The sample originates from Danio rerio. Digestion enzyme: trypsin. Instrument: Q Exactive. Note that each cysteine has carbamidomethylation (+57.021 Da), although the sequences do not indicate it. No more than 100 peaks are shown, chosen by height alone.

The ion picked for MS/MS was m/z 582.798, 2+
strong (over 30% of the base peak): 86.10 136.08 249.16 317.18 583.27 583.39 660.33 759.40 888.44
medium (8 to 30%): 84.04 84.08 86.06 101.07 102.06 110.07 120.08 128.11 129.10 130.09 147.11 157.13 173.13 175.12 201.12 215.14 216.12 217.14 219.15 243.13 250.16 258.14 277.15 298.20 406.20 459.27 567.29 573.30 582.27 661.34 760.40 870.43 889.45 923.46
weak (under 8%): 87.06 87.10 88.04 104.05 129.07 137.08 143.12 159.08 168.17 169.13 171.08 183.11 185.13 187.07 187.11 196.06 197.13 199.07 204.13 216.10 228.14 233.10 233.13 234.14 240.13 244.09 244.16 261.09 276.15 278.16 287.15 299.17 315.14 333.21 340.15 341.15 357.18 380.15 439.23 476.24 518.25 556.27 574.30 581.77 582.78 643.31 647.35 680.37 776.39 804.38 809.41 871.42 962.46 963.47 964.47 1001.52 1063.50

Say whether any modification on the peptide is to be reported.
None to report.

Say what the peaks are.
175.12 y1 +R
476.24 y4 +ATE
573.30 y5 +P
287.15 y5^2
660.33 y6 +S
759.40 y7 +V
888.44 y8 +E
1001.52 y9 +I
277.15 b2 +YI
406.20 b3 +E
556.27 y5-NH3
870.43 y8-H2O
249.16 a2
187.11 internal VS
215.14 internal IE-CO
243.13 internal IE
357.18 internal SPAT
84.04 immonium E-H2O
86.10 immonium L/I
102.06 immonium E
136.08 immonium Y
87.10 immonium L/I isotope
137.08 immonium Y isotope
250.16 a2 isotope
278.16 b2 isotope
574.30 y5 isotope
661.34 y6 isotope
760.40 y7 isotope
889.45 y8 isotope

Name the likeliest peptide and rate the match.
YIEVSPATER
Reliability: 99%

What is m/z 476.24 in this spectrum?
The peak at m/z 476.24 is the ion y4, which here means the last 4 residues (ATER), charge 1+.

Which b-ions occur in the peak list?
b2 and b3.

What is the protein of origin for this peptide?
RNA binding motif protein 12 (rbm12, Q6XLI5), residues 369 to 378.

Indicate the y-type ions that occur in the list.
y1, y4, y5, y6, y7, y8 and y9.